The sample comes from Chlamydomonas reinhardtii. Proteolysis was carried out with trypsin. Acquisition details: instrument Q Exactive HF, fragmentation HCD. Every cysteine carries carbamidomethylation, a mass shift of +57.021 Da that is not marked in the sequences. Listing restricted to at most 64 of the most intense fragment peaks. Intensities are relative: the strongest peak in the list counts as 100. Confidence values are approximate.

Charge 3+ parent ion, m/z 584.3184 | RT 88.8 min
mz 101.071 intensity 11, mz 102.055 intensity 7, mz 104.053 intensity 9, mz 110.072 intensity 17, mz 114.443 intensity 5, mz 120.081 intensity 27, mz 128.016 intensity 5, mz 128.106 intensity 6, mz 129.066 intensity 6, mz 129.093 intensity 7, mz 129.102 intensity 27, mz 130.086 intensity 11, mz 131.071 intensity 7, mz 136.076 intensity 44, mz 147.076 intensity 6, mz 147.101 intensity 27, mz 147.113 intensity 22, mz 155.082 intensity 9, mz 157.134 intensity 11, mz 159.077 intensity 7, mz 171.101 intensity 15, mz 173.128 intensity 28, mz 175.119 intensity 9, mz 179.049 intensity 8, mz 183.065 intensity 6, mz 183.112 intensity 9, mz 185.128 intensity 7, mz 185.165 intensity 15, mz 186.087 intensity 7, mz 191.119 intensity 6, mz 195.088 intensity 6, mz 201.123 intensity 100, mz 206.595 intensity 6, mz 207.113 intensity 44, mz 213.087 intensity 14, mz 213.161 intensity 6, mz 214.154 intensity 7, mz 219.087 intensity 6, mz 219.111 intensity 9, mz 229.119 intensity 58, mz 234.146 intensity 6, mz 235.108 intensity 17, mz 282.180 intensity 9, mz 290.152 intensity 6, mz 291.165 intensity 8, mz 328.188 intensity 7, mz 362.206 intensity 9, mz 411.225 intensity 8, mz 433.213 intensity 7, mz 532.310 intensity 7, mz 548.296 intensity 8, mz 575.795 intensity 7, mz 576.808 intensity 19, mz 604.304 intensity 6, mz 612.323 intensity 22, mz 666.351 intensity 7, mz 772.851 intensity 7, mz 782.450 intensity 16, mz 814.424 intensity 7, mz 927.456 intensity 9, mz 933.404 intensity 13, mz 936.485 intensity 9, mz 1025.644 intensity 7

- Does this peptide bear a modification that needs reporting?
  None.

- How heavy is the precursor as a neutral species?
  Multiplying (m/z − 1.00728) by 3 gives a neutral mass of 1749.933 Da.

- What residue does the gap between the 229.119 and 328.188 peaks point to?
  Difference 99.069, in line with valine (V) (residue mass 99.068).

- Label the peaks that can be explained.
  101.071 -> immonium Q | 110.072 -> immonium H | 129.102 -> y1-H2O | 130.086 -> y1-NH3 | 147.113 -> y1 | 186.087 -> internal AGG | 201.123 -> a2 | 229.119 -> b2 | 234.146 -> y2 | 291.165 -> y3 | 328.188 -> b3 | 362.206 -> y4 | 411.225 -> b4-H2O | 532.310 -> y6 | 548.296 -> y12^2+ | 576.808 -> y13^2+ | 612.323 -> y14^2+ | 782.450 -> y8

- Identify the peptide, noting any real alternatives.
  * DLVTVAGGGAQHLAVAGSK (99%)